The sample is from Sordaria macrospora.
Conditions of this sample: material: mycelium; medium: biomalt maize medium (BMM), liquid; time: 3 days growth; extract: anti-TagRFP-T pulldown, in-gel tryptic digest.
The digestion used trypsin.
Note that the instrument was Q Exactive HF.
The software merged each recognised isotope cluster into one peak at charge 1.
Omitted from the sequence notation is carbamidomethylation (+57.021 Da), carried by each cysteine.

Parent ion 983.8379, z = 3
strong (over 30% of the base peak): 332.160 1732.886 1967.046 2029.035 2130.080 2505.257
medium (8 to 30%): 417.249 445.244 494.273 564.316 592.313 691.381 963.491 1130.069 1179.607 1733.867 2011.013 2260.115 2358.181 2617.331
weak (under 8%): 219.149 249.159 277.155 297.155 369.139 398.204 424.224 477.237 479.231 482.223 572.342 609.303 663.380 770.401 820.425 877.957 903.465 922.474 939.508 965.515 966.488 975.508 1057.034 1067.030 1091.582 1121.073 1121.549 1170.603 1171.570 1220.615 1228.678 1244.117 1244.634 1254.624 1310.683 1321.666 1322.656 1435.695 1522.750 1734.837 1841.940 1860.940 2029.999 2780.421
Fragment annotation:
494.273 → y4
609.303 → y5
963.491 → y8
1091.582 → y9
1220.615 → y10
1321.666 → y11
1522.750 → y13
1732.886 → y15
1860.940 → y16
966.488 → y17++
2029.035 → y18
2130.080 → y19
1130.069 → y20++
2358.181 → y21
1179.607 → y21++
2505.257 → y22
332.160 → b3
445.244 → b4
592.313 → b5
691.381 → b6
820.425 → b7
922.474 → y16-NH3++
2011.013 → y18-H2O
1057.034 → y19-NH3++
1121.073 → y20-H2O++
1121.549 → y20-NH3++
1170.603 → y21-H2O++
1244.117 → y22-H2O++
1244.634 → y22-NH3++
903.465 → b8-H2O
417.249 → a4
564.316 → a5
249.159 → internal YI-CO
277.155 → internal YI
297.155 → internal PAQ
398.204 → internal TPAQ
424.224 → internal YIF
477.237 → internal FVET
Candidates, best first:
1) PAYIFVETPAQPLSNTEKPKEDYGVR, probability 0.99
Modifications: none
Formula: C134H205N33O42
Matched intensity: 73%
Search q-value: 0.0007
From protein: sphingolipid C(9)-methyltransferase (SMACR_02133, A0A8S8ZW78)
Location: 12-37
Organism: Sordaria macrospora
Measured neutral mass: 2948.492 Da